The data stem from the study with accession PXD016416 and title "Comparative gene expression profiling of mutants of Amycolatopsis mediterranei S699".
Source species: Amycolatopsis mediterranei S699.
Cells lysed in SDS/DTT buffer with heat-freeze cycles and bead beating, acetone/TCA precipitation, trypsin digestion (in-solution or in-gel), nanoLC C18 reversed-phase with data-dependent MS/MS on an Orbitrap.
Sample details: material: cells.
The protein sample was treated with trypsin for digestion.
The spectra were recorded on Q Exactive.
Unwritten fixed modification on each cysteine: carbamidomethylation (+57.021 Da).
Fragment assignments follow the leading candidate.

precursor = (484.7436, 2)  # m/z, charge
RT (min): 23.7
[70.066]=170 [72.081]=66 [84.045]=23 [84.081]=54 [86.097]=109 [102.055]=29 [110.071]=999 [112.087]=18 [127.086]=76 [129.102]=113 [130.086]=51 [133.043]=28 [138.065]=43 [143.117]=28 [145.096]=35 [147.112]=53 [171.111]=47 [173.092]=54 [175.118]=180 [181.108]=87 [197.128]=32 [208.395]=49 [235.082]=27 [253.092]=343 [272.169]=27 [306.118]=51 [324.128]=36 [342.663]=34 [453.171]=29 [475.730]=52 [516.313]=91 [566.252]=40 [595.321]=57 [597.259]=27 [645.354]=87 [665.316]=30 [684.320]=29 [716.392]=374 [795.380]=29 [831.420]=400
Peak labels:
y1 +R 175.118
y4 +LVE 516.313
y5 +E 645.354
y6 +A 716.392
y7 +D 831.420
b2 +HD 253.092
b3 +A 324.128
b4 +E 453.171
b5 +L 566.252
b2-H2O 235.082
b3-H2O 306.118
immonium V 72.081
immonium E-H2O 84.045
immonium L/I 86.097
immonium E 102.055
immonium H 110.071
immonium R-NH3 112.087
Candidate: HDAELVER [0.99]
Modified residues: none
Elemental formula: C40H65N13O15
Intensity explained: 71%
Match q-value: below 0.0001
Protein's organism: Amycolatopsis mediterranei
Observed mass: 967.473 Da
Order not shown by the fragments: V6-E7